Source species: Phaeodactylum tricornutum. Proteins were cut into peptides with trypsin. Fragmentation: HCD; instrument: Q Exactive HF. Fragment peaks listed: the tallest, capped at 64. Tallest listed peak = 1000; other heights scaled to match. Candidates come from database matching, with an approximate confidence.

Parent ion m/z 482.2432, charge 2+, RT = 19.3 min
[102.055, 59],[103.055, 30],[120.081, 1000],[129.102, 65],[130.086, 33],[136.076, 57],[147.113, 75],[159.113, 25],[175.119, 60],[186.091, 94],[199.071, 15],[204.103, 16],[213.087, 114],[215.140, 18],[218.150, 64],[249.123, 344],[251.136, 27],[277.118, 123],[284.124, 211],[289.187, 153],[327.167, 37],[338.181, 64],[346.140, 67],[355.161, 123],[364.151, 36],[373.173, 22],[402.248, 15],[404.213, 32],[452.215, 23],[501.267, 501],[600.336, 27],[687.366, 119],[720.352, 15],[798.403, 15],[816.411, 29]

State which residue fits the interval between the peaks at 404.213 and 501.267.
The gap comes to 97.054. The residue that fits is proline (P), residue mass 97.053.

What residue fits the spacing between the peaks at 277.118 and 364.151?
Gap 87.033: serine (S), residue mass 87.032.

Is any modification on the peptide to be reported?
None to report.

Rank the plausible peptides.
FESVPDAAK
Assignment confidence: 99%

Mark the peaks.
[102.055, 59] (imm(E)),[103.055, 30] (unknown),[120.081, 1000] (imm(F)),[129.102, 65] (y1-18),[130.086, 33] (y1-17),[136.076, 57] (unknown),[147.113, 75] (y1),[159.113, 25] (unknown),[175.119, 60] (unknown),[186.091, 94] (unknown),[199.071, 15] (unknown),[204.103, 16] (unknown),[213.087, 114] (internal PD),[215.140, 18] (unknown),[218.150, 64] (y2),[249.123, 344] (a2),[251.136, 27] (y5^2+),[277.118, 123] (b2),[284.124, 211] (internal PDA),[289.187, 153] (y3),[327.167, 37] (unknown),[338.181, 64] (unknown),[346.140, 67] (b3-18),[355.161, 123] (internal PDAA),[364.151, 36] (b3),[373.173, 22] (unknown),[402.248, 15] (unknown),[404.213, 32] (y4),[452.215, 23] (unknown),[501.267, 501] (y5),[600.336, 27] (y6),[687.366, 119] (y7),[720.352, 15] (unknown),[798.403, 15] (y8-18),[816.411, 29] (y8)

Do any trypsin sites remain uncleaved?
The peptide contains none.

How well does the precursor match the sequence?
The error is +1.0 ppm, given a calculated m/z of 482.2427.

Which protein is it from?
Translation elongation factor EF1B beta/delta subunit guanine nucleotide exchange domain-containing protein (PTTT1_LOCUS23195, A0A8J9X2J4), residues 77 to 85.